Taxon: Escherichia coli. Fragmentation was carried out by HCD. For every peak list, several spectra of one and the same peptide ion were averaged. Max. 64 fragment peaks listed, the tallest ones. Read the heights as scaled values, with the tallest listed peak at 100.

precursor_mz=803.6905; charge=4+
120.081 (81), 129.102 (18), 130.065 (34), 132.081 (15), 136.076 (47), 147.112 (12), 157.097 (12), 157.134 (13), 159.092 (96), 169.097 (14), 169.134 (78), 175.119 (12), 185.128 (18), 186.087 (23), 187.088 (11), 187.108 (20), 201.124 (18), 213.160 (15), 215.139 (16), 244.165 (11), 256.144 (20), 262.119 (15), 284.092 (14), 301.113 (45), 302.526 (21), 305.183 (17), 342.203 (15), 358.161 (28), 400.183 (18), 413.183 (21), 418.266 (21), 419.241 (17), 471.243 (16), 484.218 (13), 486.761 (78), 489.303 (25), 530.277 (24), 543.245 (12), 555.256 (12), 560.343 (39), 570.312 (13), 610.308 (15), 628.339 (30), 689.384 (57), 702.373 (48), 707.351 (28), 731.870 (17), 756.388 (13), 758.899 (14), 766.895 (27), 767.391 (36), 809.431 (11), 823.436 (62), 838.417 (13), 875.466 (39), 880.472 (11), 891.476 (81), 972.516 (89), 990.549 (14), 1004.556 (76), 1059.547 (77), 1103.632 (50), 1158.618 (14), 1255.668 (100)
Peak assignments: 120.081 is immonium F; 129.102 is y1-H2O; 147.112 is y1; 157.097 is internal VG; 157.134 is a2; 159.092 is immonium W; 169.097 is internal AP; 185.128 is b2; 186.087 is internal GQ; 187.108 is internal VS; 213.160 is internal IV; 301.113 is internal GQD; 305.183 is y3; 342.203 is internal EIV; 358.161 is internal DLE; 400.183 is internal VGQD; 413.183 is internal PWE; 418.266 is y4; 419.241 is b4; 471.243 is internal DLEI; 484.218 is internal PWEA; 486.761 is y9++; 489.303 is y5; 530.277 is y10++; 555.256 is internal PWEAA; 560.343 is y6; 628.339 is y12++; 689.384 is y7; 702.373 is b13++; 707.351 is internal PHPLFD; 823.436 is b15++; 875.466 is y8; 891.476 is b8; 972.516 is y9; 1004.556 is b9; 1059.547 is y10; 1103.632 is b10; 1158.618 is y11; 1255.668 is y12
Best candidate: IAPHPLFDIVGQDLEIVVPVSPWEAALGTK, probability 99%
Modifications: none; Chemical formula: C151H235N35O42; Calculated monoisotopic mass: 3210.7329 Da; Explained intensity: 74%; Cleavages seen: 18 of 29; Residues the ladder does not order: I1-A2, P3-H4, P5-D8, G11-D13, L14-E15, I16-V18, G28-T29